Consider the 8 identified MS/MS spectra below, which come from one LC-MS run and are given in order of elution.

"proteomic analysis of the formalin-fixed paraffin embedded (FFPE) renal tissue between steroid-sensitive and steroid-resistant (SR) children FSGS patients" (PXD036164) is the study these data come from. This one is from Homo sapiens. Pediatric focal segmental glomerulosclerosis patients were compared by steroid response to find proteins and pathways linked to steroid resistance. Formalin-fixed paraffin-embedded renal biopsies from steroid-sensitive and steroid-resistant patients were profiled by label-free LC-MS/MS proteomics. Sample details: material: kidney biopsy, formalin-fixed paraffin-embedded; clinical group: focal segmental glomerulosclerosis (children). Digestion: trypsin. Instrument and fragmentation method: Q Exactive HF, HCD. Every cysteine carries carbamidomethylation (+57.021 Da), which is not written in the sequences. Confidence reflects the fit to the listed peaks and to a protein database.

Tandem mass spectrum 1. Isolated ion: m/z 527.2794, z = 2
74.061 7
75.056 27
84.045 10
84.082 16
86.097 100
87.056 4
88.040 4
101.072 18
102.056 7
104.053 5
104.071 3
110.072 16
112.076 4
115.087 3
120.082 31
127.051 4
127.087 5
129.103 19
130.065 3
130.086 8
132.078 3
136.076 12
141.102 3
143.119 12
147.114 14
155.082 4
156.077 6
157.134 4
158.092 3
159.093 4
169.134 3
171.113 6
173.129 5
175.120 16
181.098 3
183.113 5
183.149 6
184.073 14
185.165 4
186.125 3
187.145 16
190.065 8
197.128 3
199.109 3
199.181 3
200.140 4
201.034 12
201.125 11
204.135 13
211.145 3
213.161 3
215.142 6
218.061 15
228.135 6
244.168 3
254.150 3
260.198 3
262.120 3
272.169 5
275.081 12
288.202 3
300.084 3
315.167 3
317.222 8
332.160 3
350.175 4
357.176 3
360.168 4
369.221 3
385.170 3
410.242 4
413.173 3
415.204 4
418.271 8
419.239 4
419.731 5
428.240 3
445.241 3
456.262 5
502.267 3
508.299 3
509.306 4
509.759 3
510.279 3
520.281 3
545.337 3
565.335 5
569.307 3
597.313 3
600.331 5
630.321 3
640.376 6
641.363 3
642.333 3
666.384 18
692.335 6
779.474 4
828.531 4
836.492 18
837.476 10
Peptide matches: {"GCGITFTLGK": "confident, 99%"}
Modified residues: only the fixed ones; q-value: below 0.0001; Protein match: Mitochondrial enolase superfamily member 1 (ENOSF1, Q7L5Y1); Observed mass: 1052.544 Da; Order not fixed by the main ion series: G1-C2
Ion assignments:
ion	m/z
y1	147.114
y2	204.135
y3	317.222
y4	418.271
y5	565.335
y6	666.384
y7	779.474
y8	836.492
b2	218.061
b3	275.081
y1-H2O	129.103
y1-NH3	130.086
y2-H2O	186.125
y8-NH3^2	410.242
a2	190.065
int(TFT-H2O)	332.160
int(TFT)	350.175
imm. T	74.061
imm. K-NH3	84.082
imm. L/I	86.097
imm. F	120.082

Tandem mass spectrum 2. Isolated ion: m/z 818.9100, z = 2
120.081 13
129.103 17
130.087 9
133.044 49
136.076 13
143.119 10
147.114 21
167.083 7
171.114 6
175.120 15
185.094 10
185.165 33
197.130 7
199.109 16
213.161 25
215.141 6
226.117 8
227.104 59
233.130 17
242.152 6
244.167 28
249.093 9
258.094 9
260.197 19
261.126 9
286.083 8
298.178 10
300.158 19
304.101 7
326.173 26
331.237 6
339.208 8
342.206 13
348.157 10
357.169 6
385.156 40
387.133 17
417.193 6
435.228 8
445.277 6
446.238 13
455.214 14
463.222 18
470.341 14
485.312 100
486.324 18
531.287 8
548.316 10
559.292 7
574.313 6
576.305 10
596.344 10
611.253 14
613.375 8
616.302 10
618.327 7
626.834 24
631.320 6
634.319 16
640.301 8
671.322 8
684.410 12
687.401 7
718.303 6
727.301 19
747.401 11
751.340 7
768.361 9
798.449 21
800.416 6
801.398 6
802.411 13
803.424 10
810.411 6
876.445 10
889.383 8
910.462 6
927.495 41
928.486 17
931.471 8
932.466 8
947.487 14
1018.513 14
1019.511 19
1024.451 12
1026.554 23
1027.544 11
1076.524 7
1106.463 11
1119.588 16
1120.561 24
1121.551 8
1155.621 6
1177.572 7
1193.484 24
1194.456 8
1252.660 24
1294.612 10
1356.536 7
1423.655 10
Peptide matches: {"(pyro)-QICPEVENAQPGALK": "confident, 99%"}
Modified residues: cyclisation to pyroglutamate on the N-terminus; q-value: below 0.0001; Protein match: Medium-chain acyl-CoA ligase ACSF2, mitochondrial (ACSF2, Q96CM8); Observed mass: 1635.805 Da; Order not fixed by the main ion series: Q1-C3, P4-E5, P11-G12
Ion assignments:
ion	m/z
y1	147.114
y2	260.197
y3	331.237
y5	485.312
y6	613.375
y7	684.410
y8	798.449
y9	927.495
y10	1026.554
y12	1252.660
y12^2	626.834
b3	385.156
b5	611.253
b9	1024.451
y1-H2O	129.103
y1-NH3	130.087
y6-NH3	596.344
y9-NH3	910.462
y12-NH3^2	618.327
a2	197.130
int(GAL)	242.152
int(PEV)	326.173
int(CPE)	387.133
int(PEVE)	455.214
int(PEVENA)	640.301
imm. C(cam)	133.044

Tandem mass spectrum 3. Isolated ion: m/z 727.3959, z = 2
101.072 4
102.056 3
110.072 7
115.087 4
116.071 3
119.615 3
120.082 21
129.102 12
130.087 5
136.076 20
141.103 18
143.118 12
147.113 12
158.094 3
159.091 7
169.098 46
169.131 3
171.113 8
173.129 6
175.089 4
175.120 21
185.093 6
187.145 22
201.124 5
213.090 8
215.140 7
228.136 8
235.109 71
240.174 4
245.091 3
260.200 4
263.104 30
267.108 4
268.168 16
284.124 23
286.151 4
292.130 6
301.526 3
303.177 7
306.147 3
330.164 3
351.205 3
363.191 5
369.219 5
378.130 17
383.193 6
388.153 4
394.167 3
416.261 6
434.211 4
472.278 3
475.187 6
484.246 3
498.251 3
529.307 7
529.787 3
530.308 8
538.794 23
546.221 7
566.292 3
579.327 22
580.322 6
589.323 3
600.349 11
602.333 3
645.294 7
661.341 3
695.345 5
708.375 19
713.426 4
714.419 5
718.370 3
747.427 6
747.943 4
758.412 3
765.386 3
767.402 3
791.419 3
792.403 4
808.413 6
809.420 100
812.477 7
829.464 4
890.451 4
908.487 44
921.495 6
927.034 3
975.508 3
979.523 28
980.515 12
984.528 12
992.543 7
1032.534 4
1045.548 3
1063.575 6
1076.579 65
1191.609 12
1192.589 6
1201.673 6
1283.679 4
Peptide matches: {"VAGYAALLEQYQK": "fairly confident, 90%"}
Modified residues: none; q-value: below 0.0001; Protein match: Alpha-soluble NSF attachment protein (NAPA, P54920); Observed mass: 1452.777 Da; Order not fixed by the main ion series: V1-A2, Q10-Q12
Ion assignments:
ion	m/z
y1	147.113
y4	566.292
y5	695.345
y6	808.413
y7	921.495
y8	992.543
y9	1063.575
y11	1283.679
b2	171.113
b3	228.136
y1-H2O	129.102
y1-NH3	130.087
y8-NH3	975.508
y9-H2O	1045.548
a2	143.118
precursor-H2O^2	718.370
imm. Q	101.072
imm. E	102.056
imm. Y	136.076
Probably co-isolated: DFDPAVTEYIQR/2 at m/z 727.36, with y1 175.120, b2 263.104, y2 303.177, b3 378.130, y3 416.261, b4 475.187, b5 546.221, y4 579.327, b6 645.294, y6 809.420, y7 908.487, y8 979.523, y9 1076.579, y10 1191.609

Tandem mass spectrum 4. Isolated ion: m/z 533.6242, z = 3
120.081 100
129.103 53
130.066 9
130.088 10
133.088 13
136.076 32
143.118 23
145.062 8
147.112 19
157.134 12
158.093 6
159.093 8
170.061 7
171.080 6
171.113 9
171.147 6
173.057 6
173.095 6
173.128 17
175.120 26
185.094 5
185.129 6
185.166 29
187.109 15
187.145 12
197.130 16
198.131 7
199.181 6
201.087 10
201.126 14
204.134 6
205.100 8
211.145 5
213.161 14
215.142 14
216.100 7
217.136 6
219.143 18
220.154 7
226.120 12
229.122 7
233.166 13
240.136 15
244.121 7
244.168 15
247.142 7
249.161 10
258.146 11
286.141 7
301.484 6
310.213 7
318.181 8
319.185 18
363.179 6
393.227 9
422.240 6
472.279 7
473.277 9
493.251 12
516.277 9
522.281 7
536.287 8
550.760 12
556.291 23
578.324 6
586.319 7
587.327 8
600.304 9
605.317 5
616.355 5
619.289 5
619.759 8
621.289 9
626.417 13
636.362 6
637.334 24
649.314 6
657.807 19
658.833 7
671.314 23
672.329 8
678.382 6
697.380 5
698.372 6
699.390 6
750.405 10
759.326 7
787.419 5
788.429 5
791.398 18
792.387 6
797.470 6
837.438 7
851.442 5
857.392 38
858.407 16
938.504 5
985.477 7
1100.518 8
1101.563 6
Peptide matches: {"LVAEFTTSLTNFQK": "confident, 99%"}
Modified residues: none; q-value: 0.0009; Protein match: Syntaxin-7 (STX7, O15400); Observed mass: 1597.851 Da; Order not fixed by the main ion series: L1-V2, A3-T6, F12-Q13
Ion assignments:
ion	m/z
y1	147.112
y3	422.240
y4	536.287
y5	637.334
y6	750.405
y7	837.438
y8	938.504
b2	213.161
y1-H2O	129.103
y1-NH3	130.088
y2-NH3	258.146
y11-H2O^2	649.314
a2	185.166
imm. F	120.081

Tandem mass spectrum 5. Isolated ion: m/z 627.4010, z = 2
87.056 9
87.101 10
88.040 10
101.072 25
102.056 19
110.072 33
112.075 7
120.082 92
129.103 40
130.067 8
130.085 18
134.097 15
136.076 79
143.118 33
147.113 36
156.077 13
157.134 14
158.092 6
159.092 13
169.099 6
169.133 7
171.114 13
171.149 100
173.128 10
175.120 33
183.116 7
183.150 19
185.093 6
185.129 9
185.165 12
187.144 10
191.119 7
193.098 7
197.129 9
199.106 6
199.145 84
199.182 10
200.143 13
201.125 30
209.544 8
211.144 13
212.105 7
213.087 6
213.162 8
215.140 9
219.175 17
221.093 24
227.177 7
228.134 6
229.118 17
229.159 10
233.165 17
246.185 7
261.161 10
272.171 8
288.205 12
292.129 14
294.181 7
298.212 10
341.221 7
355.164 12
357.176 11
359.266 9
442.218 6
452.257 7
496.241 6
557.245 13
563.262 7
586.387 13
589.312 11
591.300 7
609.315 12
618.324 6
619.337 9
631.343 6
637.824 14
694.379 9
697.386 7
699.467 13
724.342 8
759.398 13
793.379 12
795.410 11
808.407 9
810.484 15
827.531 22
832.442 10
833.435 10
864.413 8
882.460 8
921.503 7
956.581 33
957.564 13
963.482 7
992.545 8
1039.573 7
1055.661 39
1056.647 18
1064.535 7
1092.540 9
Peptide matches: {"VVVEQLNLLVK": "confident, 99%"}
Modified residues: none; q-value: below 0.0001; Protein match: Mannose-6-phosphate isomerase (MPI, P34949); Observed mass: 1252.787 Da; Order not fixed by the main ion series: N7-L8
Ion assignments:
ion	m/z
y1	147.113
y2	246.185
y3	359.266
y5	586.387
y6	699.467
y7	827.531
y8	956.581
y9	1055.661
b2	199.145
b3	298.212
y1-H2O	129.103
y1-NH3	130.085
y2-NH3	229.159
a2	171.149
int(LNL)	341.221
int(VEQ)	357.176
imm. N	87.056
imm. Q	101.072
imm. E	102.056

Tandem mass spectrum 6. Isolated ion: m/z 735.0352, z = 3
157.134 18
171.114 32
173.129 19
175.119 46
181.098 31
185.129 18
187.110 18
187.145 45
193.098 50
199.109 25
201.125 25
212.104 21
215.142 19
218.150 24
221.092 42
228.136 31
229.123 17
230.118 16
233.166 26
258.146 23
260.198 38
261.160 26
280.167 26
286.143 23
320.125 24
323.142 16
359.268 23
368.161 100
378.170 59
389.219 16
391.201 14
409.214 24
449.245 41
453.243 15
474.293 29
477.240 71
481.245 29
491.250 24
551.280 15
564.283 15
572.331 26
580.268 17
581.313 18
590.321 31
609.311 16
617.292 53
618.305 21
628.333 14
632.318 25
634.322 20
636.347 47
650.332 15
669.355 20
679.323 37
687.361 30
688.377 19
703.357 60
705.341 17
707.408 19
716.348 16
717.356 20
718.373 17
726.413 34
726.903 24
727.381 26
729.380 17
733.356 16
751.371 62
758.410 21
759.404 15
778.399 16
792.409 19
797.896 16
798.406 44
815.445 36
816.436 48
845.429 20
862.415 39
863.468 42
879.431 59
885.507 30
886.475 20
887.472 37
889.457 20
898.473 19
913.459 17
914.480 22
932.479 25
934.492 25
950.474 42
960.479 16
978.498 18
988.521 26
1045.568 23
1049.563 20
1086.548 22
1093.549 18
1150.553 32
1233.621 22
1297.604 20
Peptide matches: {"GYFIQPTVFGDVQDGM(ox)TIAK": "confident, 99%"}
Modified residues: oxidation on M16; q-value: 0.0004; Protein match: Aldehyde dehydrogenase, mitochondrial (ALDH2, P05091); Observed mass: 2202.084 Da; Order not fixed by the main ion series: G1-Y2, P6-V8, G10-D11, G15-I18, A19-K20
Ion assignments:
ion	m/z
y2	218.150
y6	636.347
y7	751.371
y8	879.431
y9	978.498
y11	1150.553
y12	1297.604
y15^2	797.896
b2	221.092
b3	368.161
b4	481.245
b5	609.311
y2-NH3	201.125
y7-H2O	733.356
y8-NH3	862.415
y9-H2O	960.479
y11-CH4SO	1086.548
y12-CH4SO	1233.621
b8-NH3	889.457
b10-NH3	1093.549
a2	193.098
a5	581.313
int(FGD)	320.125
int(FIQ)	389.219
int(PTVFGD)	617.292

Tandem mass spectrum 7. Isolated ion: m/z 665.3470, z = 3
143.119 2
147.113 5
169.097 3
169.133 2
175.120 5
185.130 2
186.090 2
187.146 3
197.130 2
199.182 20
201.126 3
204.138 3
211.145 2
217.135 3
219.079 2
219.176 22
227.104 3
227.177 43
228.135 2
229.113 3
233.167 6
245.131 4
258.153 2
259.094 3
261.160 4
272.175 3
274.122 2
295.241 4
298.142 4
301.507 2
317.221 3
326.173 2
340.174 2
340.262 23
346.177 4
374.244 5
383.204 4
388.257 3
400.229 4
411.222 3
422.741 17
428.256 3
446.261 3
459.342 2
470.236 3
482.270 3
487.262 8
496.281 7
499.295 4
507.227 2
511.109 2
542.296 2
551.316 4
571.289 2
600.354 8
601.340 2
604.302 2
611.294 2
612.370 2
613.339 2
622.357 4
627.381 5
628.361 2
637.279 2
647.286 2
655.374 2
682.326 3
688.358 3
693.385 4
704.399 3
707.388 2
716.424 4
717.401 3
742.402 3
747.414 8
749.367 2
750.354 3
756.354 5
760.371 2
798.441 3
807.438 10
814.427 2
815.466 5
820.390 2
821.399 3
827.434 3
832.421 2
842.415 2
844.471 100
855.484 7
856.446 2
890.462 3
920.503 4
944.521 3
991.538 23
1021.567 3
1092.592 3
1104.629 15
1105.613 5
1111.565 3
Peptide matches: {"MSMPEALAAATINAAYALGK": "fairly confident, 90%"}
Modified residues: none; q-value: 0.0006; Protein match: Probable imidazolonepropionase (AMDHD1, Q96NU7); Observed mass: 1993.019 Da; Order not fixed by the main ion series: M1-S2, M3-A9
Ion assignments:
ion	m/z
y1	147.113
y2	204.138
y3	317.221
y4	388.257
y5	551.316
y6	622.357
y7	693.385
y8	807.438
y9	920.503
y10	1021.567
y11	1092.592
b2	219.079
y17-NH3^2	814.427

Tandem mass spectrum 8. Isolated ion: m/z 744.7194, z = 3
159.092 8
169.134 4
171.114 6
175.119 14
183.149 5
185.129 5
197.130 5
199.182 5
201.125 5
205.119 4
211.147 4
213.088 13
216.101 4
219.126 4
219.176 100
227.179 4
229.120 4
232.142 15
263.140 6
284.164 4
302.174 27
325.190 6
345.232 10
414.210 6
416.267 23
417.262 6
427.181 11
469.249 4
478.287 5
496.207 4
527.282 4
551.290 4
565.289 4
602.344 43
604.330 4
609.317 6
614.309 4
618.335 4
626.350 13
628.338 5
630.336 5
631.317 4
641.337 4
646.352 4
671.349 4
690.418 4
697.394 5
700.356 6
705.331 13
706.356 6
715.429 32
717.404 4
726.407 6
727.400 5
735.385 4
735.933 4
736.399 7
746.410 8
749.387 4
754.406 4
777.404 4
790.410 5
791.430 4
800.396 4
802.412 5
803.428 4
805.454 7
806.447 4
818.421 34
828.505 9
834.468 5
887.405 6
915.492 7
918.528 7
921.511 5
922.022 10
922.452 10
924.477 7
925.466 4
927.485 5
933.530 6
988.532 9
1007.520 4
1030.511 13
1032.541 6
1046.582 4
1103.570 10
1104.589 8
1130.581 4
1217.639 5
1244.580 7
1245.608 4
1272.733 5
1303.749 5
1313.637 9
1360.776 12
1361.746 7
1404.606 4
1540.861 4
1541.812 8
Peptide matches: {"LPVM(ox)TM(ox)IPDVDCLLWAIGR": "confident, 99%"}
Modified residues: oxidation on M4 and oxidation on M6; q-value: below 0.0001; Protein match: Glutathione reductase, mitochondrial (GSR, P00390); Observed mass: 2231.136 Da; Order not fixed by the main ion series: L1-P2, V3-M6, P8-D9, A16-I17
Ion assignments:
ion	m/z
y1	175.119
y2	232.142
y4	416.267
y5	602.344
y6	715.429
y7	828.505
y8	988.532
y9	1103.570
b2	211.147
b6	705.331
b7	818.421
b9	1030.511
b11	1244.580
b12	1404.606
b6-CH4SO	641.337
b7-H2O	800.396
a2	183.149
int(PDVD)	427.181
imm. W	159.092